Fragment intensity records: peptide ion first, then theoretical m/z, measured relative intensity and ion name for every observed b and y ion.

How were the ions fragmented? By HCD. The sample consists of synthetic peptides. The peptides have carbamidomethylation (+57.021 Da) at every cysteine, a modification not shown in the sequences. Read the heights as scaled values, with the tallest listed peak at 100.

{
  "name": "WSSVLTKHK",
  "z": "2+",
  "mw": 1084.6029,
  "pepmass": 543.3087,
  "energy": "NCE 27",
  "data": [[147.113,24,"y1"],[274.119,40,"b2"],[284.172,30,"y2"],[313.703,2,"y5^2"],[361.151,7,"b3"],[406.753,26,"y7^2"],[412.267,10,"y3"],[450.269,28,"y8^2"],[460.219,3,"b4"],[470.256,4,"b8^2"],[513.314,30,"y4"],[573.303,6,"b5"],[626.398,49,"y5"],[674.351,2,"b6"],[725.467,20,"y6"],[802.446,7,"b7"],[812.499,100,"y7"],[899.531,71,"y8"],[939.505,6,"b8"]]
}

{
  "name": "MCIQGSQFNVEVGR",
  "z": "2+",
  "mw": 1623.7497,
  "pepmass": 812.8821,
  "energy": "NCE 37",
  "data": [[175.119,18,"y1"],[232.140,23,"y2"],[292.078,100,"b2"],[331.209,32,"y3"],[405.162,11,"b3"],[460.251,24,"y4"],[559.320,11,"y5"],[673.363,20,"y6"],[820.431,27,"y7"],[948.490,16,"y8"],[1035.522,22,"y9"],[1092.543,90,"y10"],[1220.602,46,"y11"],[1333.686,25,"y12"]]
}

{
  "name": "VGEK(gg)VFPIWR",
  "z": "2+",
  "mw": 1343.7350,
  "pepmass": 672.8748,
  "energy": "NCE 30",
  "data": [[157.097,3,"b2"],[175.119,15,"y1"],[286.140,4,"b3"],[361.198,11,"y2"],[528.278,29,"b4"],[530.309,21,"y7^2"],[571.335,87,"y4"],[585.819,8,"b9^2"],[594.830,7,"y8^2"],[623.341,14,"y9^2"],[627.346,25,"b5"],[718.404,100,"y5"],[774.414,20,"b6"],[817.472,66,"y6"],[1059.610,11,"y7"],[1170.631,3,"b9"]]
}

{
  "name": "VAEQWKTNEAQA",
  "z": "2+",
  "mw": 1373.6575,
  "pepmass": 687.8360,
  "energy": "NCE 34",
  "data": [[171.113,100,"b2"],[218.114,46,"y2"],[289.151,8,"y3"],[300.155,30,"b3"],[418.193,2,"y4"],[428.214,29,"b4"],[479.243,3,"b8^2"],[543.764,8,"b9^2"],[614.293,24,"b5"],[633.284,2,"y6"],[643.312,6,"b11^2"],[761.379,19,"y7"],[843.436,7,"b7"],[947.458,12,"y8"],[957.479,8,"b8"],[1075.517,6,"y9"],[1086.521,11,"b9"],[1157.559,9,"b10"]]
}